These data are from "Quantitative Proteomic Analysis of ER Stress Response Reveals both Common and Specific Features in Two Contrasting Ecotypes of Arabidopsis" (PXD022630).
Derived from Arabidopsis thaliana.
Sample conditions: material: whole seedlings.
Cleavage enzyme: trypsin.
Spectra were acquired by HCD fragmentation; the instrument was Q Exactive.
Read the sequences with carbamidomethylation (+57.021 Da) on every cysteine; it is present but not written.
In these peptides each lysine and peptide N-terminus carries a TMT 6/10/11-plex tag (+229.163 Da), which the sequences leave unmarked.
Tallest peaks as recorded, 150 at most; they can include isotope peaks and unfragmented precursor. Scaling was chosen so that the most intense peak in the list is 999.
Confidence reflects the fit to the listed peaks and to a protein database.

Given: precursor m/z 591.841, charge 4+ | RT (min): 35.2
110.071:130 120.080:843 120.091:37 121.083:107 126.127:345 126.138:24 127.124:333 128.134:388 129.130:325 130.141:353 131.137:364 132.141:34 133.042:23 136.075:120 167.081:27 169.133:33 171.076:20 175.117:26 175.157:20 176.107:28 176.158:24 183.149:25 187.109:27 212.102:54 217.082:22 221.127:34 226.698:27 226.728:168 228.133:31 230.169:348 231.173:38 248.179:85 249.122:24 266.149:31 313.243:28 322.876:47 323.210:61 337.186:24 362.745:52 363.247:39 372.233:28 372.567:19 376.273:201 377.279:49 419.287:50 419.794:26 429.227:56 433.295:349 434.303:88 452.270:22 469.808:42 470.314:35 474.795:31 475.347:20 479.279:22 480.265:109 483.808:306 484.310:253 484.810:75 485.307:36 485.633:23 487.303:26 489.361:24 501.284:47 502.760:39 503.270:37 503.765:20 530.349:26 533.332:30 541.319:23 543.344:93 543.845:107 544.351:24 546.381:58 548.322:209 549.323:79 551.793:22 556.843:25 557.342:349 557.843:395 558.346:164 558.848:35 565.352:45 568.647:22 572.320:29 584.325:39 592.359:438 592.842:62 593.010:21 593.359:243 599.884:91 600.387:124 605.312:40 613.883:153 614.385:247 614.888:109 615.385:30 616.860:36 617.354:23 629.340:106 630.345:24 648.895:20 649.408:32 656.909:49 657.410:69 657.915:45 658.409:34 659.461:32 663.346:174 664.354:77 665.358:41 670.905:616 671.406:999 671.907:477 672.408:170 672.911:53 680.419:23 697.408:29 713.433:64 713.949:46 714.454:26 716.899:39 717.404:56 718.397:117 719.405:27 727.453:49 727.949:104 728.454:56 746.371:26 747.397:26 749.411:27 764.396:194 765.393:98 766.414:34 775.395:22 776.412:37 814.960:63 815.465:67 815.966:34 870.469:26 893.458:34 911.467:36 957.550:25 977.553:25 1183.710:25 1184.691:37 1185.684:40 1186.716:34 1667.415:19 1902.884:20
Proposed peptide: HKLEFINIFTDDGK
Certainty: 0.99
Modifications: only the fixed ones; Formula: C101[13C]12H177N22[15N]3O29; Share of listed intensity explained: 66%; Bonds covered: 12 of 13; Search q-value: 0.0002; Residues the ladder does not order: H1-K2
Peak assignments: 376.273 (y(1) +K), 433.295 (y(2) +G), 548.322 (y(3) +D), 663.346 (y(4) +D), 764.396 (y(5) +T), 911.467 (y(6) +F), 362.745 (b(2)²⁺ +HK), 419.287 (b(3)²⁺ +L), 483.808 (b(4)²⁺ +E), 322.876 (b(4)³⁺), 557.342 (b(5)²⁺ +F), 613.883 (b(6)²⁺ +I), 670.905 (b(7)²⁺ +N), 727.453 (b(8)²⁺ +I), 266.149 (y(3)-NH3²⁺), 893.458 (y(6)-H2O), 217.082 (int TD), 221.127 (int FT-CO), 228.133 (int IN), 249.122 (int FT), 600.387 (int KLE), 110.071 (immonium H), 120.080 (immonium F), 230.169 (cleaved tag), 126.127 (tag reporter), 127.124 (tag reporter), 128.134 (tag reporter), 129.130 (tag reporter), 130.141 (tag reporter), 131.137 (tag reporter), 121.083 (immonium F isotope), 132.141 (tag reporter isotope), 231.173 (cleaved tag isotope), 363.247 (b(2)²⁺ isotope), 377.279 (y(1) isotope), 419.794 (b(3)²⁺ isotope), 434.303 (y(2) isotope), 484.310 (b(4)²⁺ isotope), 484.810 (b(4)²⁺ 2nd isotope), 485.307 (b(4)²⁺ 3rd isotope), 549.323 (y(3) isotope), 557.843 (b(5)²⁺ isotope), 558.346 (b(5)²⁺ 2nd isotope), 558.848 (b(5)²⁺ 3rd isotope), 664.354 (y(4) isotope), 665.358 (y(4) 2nd isotope), 671.406 (b(7)²⁺ isotope), 671.907 (b(7)²⁺ 2nd isotope), 672.408 (b(7)²⁺ 3rd isotope), 765.393 (y(5) isotope)